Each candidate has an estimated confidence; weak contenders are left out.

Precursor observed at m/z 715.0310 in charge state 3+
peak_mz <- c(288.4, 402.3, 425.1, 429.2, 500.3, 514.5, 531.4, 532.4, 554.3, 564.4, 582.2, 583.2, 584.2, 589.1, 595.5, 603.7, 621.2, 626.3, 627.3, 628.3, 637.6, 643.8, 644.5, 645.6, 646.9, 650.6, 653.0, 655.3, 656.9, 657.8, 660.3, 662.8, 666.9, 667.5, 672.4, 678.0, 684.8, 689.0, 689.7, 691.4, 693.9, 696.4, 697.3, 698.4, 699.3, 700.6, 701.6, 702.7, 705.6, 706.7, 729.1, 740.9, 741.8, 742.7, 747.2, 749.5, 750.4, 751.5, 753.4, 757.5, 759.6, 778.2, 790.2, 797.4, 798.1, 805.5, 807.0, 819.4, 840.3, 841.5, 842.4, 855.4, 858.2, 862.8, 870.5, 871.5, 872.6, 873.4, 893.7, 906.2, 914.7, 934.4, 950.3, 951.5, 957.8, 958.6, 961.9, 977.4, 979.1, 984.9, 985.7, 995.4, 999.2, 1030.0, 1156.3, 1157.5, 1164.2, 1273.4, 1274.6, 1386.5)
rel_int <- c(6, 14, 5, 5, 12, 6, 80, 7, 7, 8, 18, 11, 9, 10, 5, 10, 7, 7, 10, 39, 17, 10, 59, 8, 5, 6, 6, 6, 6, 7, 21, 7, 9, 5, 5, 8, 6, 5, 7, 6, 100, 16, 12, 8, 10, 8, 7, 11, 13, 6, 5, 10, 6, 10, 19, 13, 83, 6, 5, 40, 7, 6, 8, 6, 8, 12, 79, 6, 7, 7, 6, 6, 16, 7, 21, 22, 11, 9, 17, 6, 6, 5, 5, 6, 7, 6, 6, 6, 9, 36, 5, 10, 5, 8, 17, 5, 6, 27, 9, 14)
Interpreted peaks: 288.4 [y2+] | 402.3 [y3+] | 531.4 [y4+] | 644.5 [y5+] | 757.5 [y6+] | 870.5 [y7+] | 650.6 [y12++] | 699.3 [y13++] | 742.7 [y14++] | 778.2 [y15++] | 858.2 [y16++] | 893.7 [y17++] | 429.2 [b4+] | 589.1 [b5+] | 660.3 [b6+] | 747.2 [b7+] | 1273.4 [b13+] | 637.6 [b13++] | 1386.5 [b14+] | 693.9 [b14++] | 750.4 [b15++] | 807.0 [b16++] | 871.5 [b17++] | 984.9 [b19++] | 626.3 [y5-H2O+] | 627.3 [y5-NH3+] | 628.3 [b13-H2O++] | 532.4 [y4+ isotope] | 645.6 [y5+ isotope] | 1274.6 [b13+ isotope]
Best hit: VEQ[Deamidated]AC[Carbamidomethyl]ASPADGSVILLENLR, 95%
Modified residues: deamidation on Q3 and carbamidomethylation on C5; Chemical formula: C90H151N25O33S; Theoretical neutral mass: 2142.0627 Da; Mass error: +4.0 ppm; Precursor neutral mass: 2142.071 Da; Stretches of unproven order: V1-Q3, A9-V13

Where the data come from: Sample details: organism: Thraustochytrium sp; strain: ATCC 26185; material: cells; treatment: NaCl 0 g/L. The digestion used trypsin. Fragmentation: CID. Fragment masses are of low resolution, good to about 0.5 m/z.